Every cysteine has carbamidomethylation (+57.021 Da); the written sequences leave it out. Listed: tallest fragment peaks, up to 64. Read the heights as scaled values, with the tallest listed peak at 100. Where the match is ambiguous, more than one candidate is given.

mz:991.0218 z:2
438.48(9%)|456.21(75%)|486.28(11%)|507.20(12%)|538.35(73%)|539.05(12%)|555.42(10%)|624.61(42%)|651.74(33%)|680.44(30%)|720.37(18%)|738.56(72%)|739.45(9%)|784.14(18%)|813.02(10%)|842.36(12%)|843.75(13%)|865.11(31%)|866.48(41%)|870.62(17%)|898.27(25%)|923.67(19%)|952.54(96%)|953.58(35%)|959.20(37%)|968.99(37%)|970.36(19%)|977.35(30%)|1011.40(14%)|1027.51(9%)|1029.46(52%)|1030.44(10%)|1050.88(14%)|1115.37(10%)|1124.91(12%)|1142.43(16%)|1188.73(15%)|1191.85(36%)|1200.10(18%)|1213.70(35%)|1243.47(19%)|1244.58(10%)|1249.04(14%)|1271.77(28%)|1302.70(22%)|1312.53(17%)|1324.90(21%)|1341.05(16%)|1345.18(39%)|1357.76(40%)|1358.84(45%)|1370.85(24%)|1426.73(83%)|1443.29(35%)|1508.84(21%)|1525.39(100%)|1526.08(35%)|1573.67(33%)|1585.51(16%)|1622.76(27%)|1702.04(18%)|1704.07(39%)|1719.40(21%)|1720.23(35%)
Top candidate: [Acetyl]-LLQQVSQIYQSIEFSR
How sure: 85%
Alternative assignments: another sequence or form (confidence 15%)
PTMs: acetylation on the N-terminus
Elemental formula: C89H141N23O28
Calculated monoisotopic mass: 1980.0316 Da
Error: -1.3 ppm
Explained intensity: 28%
Cleavages seen: 6 of 15
From protein: Eukaryotic translation initiation factor 3 subunit A (EIF3A, Q14152)
Species: Homo sapiens
Precursor neutral mass: 1980.029 Da
Fragment annotation: y4+ at 538.35, b5+ at 624.61, y6+ at 738.56, y6+ 13C at 739.45, y13-H2O++ at 784.14, y7+ at 866.48, b8+ at 952.54, b8+ 13C at 953.58, y8+ at 1029.46, y8+ 13C at 1030.44, y9+ at 1142.43, y11+ at 1357.76, b14-H2O+ at 1702.04

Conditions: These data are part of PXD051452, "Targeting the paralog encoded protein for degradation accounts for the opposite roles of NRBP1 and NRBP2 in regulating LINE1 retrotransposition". organism=Homo sapiens. Sample conditions: strain: MCF-7; material: cells; extract: immunoprecipitate, in-gel trypsin digest. Digestion enzyme: trypsin. MS2 resolution: low (0.5 m/z tolerance).